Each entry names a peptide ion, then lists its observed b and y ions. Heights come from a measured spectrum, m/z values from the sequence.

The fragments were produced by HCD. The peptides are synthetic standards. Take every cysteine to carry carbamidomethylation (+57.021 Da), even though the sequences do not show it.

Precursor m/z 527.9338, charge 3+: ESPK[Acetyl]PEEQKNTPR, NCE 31
175.119	1	y1
217.082	4	b2
272.172	4	y2
308.182	2	y5²⁺
372.212	3	y6²⁺
373.219	3	y3
436.733	3	y7²⁺
487.262	15	y4
501.254	4	y8²⁺
549.781	100	y9²⁺
615.357	9	y5
634.833	15	y10²⁺
683.360	25	y11²⁺
743.416	5	y6
872.458	4	y7
1001.501	2	y8
1098.554	19	y9

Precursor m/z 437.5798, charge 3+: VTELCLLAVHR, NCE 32
156.593	2	y2²⁺
175.119	31	y1
201.123	17	b2
206.127	3	y3²⁺
241.645	3	y4²⁺
298.187	4	y5²⁺
312.178	23	y2
330.166	4	b3
354.729	2	y6²⁺
411.246	36	y3
434.745	14	y7²⁺
443.250	4	b4
482.283	100	y4
491.287	9	y8²⁺
555.808	3	y9²⁺
595.367	75	y5
603.281	4	b5
606.332	4	y10²⁺
708.452	49	y6
716.365	3	b6
868.482	47	y7
981.566	18	y8

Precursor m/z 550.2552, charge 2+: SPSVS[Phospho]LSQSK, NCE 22
147.113	18	y1
185.092	47	b2
234.145	9	y2
272.124	21	b3
371.193	30	b4
458.213	25	y8²⁺
506.739	40	y9²⁺
729.318	100	y6
828.386	27	y7
915.418	48	y8

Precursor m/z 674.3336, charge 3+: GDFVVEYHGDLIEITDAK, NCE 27
147.113	3	y1
173.056	4	b2
218.150	10	y2
320.124	28	b3
333.177	4	y3
419.193	10	b4
434.225	6	y4
518.261	2	b5
547.309	7	y5
606.317	13	y11²⁺
676.351	14	y6
687.849	17	y12²⁺
752.370	20	y13²⁺
789.435	5	y7
801.904	100	y14²⁺
851.438	37	y15²⁺
902.519	3	y8
924.973	11	y16²⁺
1017.546	2	y9
1074.568	12	y10
1119.474	2	b10
1211.627	3	y11
1232.558	4	b11
1374.690	1	y12

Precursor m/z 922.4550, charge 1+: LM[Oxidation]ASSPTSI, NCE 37
132.102	5	y1
219.134	23	y2
261.127	100	b2
320.182	15	y3
332.164	46	b3
417.234	60	y4
419.196	5	b4
504.266	9	y5
506.228	2	b5

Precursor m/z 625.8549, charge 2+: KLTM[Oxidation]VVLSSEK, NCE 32
147.113	72	y1
242.186	53	b2
276.155	25	y2
343.234	12	b3
344.707	9	b6²⁺
363.187	44	y3
450.219	75	y4
505.265	12	y9²⁺
552.802	6	b10²⁺
563.304	69	y5
589.338	19	b5
662.372	69	y6
688.406	31	b6
761.440	56	y7
801.490	22	b7
888.522	12	b8
908.476	25	y8
975.554	12	b9
1009.523	100	y9
1104.597	22	b10
1122.608	44	y10

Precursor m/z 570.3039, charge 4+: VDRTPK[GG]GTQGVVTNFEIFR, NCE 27
175.119	14	y1
215.103	3	b2
218.139	4	y3²⁺
285.156	3	b5²⁺
322.187	36	y2
356.195	10	y5²⁺
371.204	7	b3
406.225	5	b6²⁺
418.558	2	b11³⁺
435.271	93	y3
472.251	17	b4
485.259	12	b8²⁺
523.278	3	b14³⁺
549.289	10	b9²⁺
564.314	100	y4
569.304	9	b5
570.637	6	y14³⁺
572.301	2	b15³⁺
577.799	35	b10²⁺
627.333	83	b11²⁺
655.349	4	y11²⁺
676.868	37	b12²⁺
711.382	59	y5
727.392	19	b13²⁺
784.413	35	b14²⁺
811.442	11	b6
825.425	31	y6
857.947	14	b15²⁺
868.464	4	b7
922.469	3	b16²⁺
926.473	23	y7
969.511	4	b8
1025.542	9	y8
1097.570	5	b9
1154.591	3	b10
1253.660	6	b11

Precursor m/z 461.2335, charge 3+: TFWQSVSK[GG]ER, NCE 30
175.119	7	y1
249.123	16	b2
304.162	13	y2
317.169	7	y4²⁺
366.704	1	y5²⁺
435.203	5	b3
474.249	2	y7²⁺
546.299	17	y3
563.261	4	b4
567.289	7	y8²⁺
604.291	1	b9²⁺
633.331	100	y4
650.293	6	b5
732.400	15	y5
819.432	60	y6
947.490	14	y7

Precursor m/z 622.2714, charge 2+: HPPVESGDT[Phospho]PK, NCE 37
147.113	32	y1
235.119	100	b2
244.166	83	y2
425.180	11	y3
505.216	14	y9²⁺
553.742	37	y10²⁺
813.303	12	y7
1009.424	34	y9

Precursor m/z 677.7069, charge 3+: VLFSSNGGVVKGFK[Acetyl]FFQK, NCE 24
213.160	24	b2
360.228	2	b3
692.393	3	y12²⁺
749.414	3	y13²⁺
792.930	12	y14²⁺
836.446	35	y15²⁺
909.981	100	y16²⁺
943.504	4	y7
966.523	8	y17²⁺
1071.599	2	y8
1170.667	1	y9

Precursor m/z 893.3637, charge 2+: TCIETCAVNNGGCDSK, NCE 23
147.113	6	y1
234.145	18	y2
262.086	76	b2
349.172	9	y3
375.170	39	b3
504.212	48	b4
566.224	6	y5
605.260	12	b5
623.245	24	y6
737.288	24	y7
762.825	21	y14²⁺
765.291	6	b6
836.328	15	b7
842.840	6	y15²⁺
851.331	100	y8
935.396	27	b8
950.400	45	y9
1021.437	39	y10
1163.482	6	b10
1181.467	55	y11
1282.515	67	y12
1411.558	55	y13
1524.642	33	y14